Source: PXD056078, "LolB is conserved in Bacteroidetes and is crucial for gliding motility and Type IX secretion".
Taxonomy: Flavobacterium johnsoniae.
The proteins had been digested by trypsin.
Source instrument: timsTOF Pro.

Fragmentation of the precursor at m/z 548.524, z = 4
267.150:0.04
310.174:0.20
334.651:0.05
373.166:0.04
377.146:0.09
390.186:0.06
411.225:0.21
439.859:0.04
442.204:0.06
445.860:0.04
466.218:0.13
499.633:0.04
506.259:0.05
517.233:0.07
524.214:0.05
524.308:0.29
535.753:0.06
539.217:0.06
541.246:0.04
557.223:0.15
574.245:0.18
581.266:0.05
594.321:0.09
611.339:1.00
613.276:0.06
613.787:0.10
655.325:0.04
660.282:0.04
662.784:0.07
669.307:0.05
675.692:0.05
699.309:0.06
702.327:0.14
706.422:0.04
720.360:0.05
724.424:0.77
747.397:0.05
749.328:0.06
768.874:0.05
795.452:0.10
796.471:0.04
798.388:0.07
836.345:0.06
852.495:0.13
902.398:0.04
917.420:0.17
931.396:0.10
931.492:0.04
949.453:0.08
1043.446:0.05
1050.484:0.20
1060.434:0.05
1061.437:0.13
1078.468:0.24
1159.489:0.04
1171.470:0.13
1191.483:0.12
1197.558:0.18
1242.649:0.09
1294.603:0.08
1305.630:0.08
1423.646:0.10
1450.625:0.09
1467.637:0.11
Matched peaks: y2 (310.17); y3 (411.23); y4 (524.31); y5 (611.34); y6 (724.42); y7 (795.45); y8 (852.50); b5 (574.25); b8 (931.40); b8++ (466.22); b9 (1078.47); b10++ (613.28); b13 (1467.64); y5-NH3 (594.32); y6-H2O (706.42); y11-H2O (1242.65); b5-NH3 (557.22); b7-H2O (798.39); b9-NH3 (1061.44); b13-NH3 (1450.63); a9 (1050.48); internal NDF (377.15); internal NDFF (524.21)
ID: NKSEDKNDFFNGALSLTYK
Est. probability: 99%
Alternatives: none in contention
Mods: none | Elemental formula: C97H147N25O33 | Theoretical neutral mass: 2190.0593 Da | Backbone bonds with an ion: 11 of 18 | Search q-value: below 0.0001 | Organism: Flavobacterium johnsoniae | Measured neutral mass: 2190.067 Da